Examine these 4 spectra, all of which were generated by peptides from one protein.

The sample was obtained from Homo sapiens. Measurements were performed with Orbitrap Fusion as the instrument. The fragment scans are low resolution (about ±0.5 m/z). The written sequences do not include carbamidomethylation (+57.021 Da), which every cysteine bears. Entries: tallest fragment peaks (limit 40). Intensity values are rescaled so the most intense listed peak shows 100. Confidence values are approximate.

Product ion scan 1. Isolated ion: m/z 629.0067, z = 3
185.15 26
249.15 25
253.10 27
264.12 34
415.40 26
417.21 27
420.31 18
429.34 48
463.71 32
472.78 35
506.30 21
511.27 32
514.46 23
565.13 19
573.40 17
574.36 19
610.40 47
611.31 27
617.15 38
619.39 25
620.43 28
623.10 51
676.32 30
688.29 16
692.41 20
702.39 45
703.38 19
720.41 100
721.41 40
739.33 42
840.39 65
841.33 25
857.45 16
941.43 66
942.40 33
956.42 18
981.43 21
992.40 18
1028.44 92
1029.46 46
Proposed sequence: R(+10.01)PELLTHSTTEVTQPR(+10.01), very strong
Fragment matches:
* 185.15 = y(1)+
* 511.27 = y(4)+
* 610.40 = y(5)+
* 739.33 = y(6)+
* 840.39 = y(7)+
* 941.43 = y(8)+
* 1028.44 = y(9)+
* 264.12 = b(2)+
* 506.30 = b(4)+
* 619.39 = b(5)+
* 720.41 = b(6)+
* 857.45 = b(7)+
* 429.34 = b(7)++
* 472.78 = b(8)++
* 688.29 = b(12)++
* 702.39 = b(6)-H2O+
* 463.71 = b(8)-H2O++
* 692.41 = a(6)+
* 514.46 = b(9)-H2O++ or y(9)++
* 623.10 = precursor-H2O+++
* 721.41 = b(6)+ isotope
* 841.33 = y(7)+ isotope
* 942.40 = y(8)+ isotope
* 1029.46 = y(9)+ isotope

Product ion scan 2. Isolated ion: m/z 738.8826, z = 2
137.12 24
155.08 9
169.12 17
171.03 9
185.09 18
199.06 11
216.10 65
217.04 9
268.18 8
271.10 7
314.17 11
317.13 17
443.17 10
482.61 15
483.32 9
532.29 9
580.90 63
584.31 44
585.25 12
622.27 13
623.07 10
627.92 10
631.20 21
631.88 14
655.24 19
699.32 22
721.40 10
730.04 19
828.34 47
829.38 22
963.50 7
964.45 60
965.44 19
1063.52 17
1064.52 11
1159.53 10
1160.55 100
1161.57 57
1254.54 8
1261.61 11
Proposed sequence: TNTPVK(+8.01)EDWNVR(+10.01), very strong
Fragment matches:
* 185.09 = y(1)+
* 584.31 = y(4)+
* 699.32 = y(5)+
* 828.34 = y(6)+
* 964.45 = y(7)+
* 1063.52 = y(8)+
* 532.29 = y(8)++
* 1160.55 = y(9)+
* 580.90 = y(9)++
* 1261.61 = y(10)+
* 216.10 = b(2)+
* 317.13 = b(3)+
* 622.27 = y(10)-H2O++
* 199.06 = b(2)-NH3+
* 631.20 = y(10)++ or b(6)-H2O+
* 730.04 = precursor-H2O++
* 585.25 = y(4)+ isotope
* 829.38 = y(6)+ isotope
* 965.44 = y(7)+ isotope
* 1064.52 = y(8)+ isotope
* 1161.57 = y(9)+ isotope

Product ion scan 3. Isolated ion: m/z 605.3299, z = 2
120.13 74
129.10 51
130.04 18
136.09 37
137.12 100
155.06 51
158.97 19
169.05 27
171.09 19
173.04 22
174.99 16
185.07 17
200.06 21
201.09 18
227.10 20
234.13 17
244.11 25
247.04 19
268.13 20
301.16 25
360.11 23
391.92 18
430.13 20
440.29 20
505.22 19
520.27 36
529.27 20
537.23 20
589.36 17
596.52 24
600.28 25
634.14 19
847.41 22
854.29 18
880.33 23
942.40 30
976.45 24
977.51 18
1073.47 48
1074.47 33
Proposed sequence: K(+8.01)PEMFETAIK(+8.01), very strong
Fragment matches:
* 155.06 = y(1)+
* 268.13 = y(2)+
* 440.29 = y(4)+
* 847.41 = y(7)+
* 976.45 = y(8)+
* 1073.47 = y(9)+
* 537.23 = y(9)++
* 234.13 = b(2)+
* 942.40 = b(8)+
* 137.12 = y(1)-H2O+
* 854.29 = b(7)-NH3+
* 596.52 = precursor-H2O++
* 120.13 = imm(F)
* 977.51 = y(8)+ isotope
* 1074.47 = y(9)+ isotope

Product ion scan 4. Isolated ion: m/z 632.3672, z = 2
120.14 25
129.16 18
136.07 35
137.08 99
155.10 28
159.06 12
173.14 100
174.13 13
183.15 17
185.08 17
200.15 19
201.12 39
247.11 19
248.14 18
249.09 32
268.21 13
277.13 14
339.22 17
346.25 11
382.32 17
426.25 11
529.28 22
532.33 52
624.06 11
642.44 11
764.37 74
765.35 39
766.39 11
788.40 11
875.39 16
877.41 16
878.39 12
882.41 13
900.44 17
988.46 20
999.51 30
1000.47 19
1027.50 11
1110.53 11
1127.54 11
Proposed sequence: K(+8.01)QVEEIFNLK(+8.01), very strong
Fragment matches:
* 155.10 = y(1)+
* 268.21 = y(2)+
* 382.32 = y(3)+
* 529.28 = y(4)+
* 642.44 = y(5)+
* 900.44 = y(7)+
* 999.51 = y(8)+
* 1127.54 = y(9)+
* 882.41 = b(7)+
* 137.08 = y(1)-H2O+
* 1110.53 = y(9)-NH3+
* 247.11 = b(2)-H2O+
* 346.25 = b(3)-H2O+
* 120.14 = imm(F)
* 1000.47 = y(8)+ isotope

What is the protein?
General transcription factor II-I (GTF2I, P78347).

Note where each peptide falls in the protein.
RPELLTHSTTEVTQPR (540-555), TNTPVKEDWNVR (556-567), KQVEEIFNLK (573-582), KPEMFETAIK (807-816).

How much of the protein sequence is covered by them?
48 out of 998 residues (5%).